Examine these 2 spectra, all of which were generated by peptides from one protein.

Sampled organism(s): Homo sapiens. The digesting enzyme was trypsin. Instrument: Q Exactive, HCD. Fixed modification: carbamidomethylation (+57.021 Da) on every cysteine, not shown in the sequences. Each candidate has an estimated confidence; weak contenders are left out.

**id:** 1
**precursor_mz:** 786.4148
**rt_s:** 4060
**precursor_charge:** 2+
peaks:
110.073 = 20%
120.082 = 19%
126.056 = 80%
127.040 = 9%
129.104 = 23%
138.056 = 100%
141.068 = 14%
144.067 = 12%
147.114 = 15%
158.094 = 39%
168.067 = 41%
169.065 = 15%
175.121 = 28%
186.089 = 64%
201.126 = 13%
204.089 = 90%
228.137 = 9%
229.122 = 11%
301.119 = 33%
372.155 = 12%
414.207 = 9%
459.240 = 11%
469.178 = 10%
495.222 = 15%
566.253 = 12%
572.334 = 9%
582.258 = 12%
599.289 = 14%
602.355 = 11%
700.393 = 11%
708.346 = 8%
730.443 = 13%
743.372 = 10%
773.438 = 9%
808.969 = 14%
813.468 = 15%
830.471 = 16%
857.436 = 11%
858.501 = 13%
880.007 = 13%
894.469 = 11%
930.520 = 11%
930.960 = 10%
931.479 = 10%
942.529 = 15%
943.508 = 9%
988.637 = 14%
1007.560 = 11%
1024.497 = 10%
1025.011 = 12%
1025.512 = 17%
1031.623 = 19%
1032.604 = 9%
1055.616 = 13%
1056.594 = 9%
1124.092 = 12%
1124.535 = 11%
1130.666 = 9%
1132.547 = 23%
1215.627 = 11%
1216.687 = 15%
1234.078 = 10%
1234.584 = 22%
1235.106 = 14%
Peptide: LDQCLELQLFHR
Confidence: 0.99
Close rivals: none found
Peak annotations: 158.09 [y1-NH3]; 175.12 [y1]; 110.07 [Imm-H]; 120.08 [Imm-F]; 942.53 [y7]; 813.47 [y6]; 201.13 [a2]; 1055.62 [y8]; 1215.63 [y9]; 700.39 [y5]; 459.24 [y3]; 229.12 [b2]; 572.33 [y4]

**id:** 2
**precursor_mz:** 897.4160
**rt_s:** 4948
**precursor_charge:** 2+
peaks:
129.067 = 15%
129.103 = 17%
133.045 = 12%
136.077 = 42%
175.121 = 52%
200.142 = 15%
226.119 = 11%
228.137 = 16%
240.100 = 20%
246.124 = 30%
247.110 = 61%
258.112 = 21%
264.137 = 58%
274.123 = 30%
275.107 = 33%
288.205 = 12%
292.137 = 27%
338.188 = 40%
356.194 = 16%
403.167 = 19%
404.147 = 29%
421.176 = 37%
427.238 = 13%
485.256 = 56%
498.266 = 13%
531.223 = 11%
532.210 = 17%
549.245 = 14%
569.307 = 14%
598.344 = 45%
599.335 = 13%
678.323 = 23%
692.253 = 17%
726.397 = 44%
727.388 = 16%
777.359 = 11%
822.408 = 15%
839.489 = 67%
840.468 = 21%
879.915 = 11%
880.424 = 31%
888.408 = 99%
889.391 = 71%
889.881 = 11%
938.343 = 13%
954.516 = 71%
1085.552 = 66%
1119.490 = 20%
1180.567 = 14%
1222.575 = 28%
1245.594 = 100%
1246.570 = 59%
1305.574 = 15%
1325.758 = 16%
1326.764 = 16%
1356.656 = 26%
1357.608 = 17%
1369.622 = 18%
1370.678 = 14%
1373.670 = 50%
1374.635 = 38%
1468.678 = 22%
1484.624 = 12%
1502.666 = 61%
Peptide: QYEQCMDLQLFYR
Confidence: 0.99
Close rivals: none found
Peak annotations: 1245.59 [y9]; 888.41 [precursor-H2O^2]; 954.52 [y7]; 839.49 [y6]; 1085.55 [y8]; 264.14 [a2]; 485.26 [y3]; 175.12 [y1]; 1373.67 [y10]; 598.34 [y4]; 726.40 [y5]; 136.08 [Imm-Y]; 338.19 [y2]; 421.18 [b3]; 275.11 [b2-NH3]; 274.12 [b2-H2O]; 404.15 [b3-NH3]; 292.14 [b2]; 678.32 [y10-H2O^2]; 258.11 [internal EQ]; 240.10 [internal EQ-H2O]; 403.17 [b3-H2O]; 532.21 [b4-NH3]; 692.25 [b5-NH3]; 549.25 [b4]; 133.05 [Imm-C(cam)]; 531.22 [b4-H2O]

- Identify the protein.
  Spectrin alpha chain, non-erythrocytic 1 (SPTAN1, Q13813).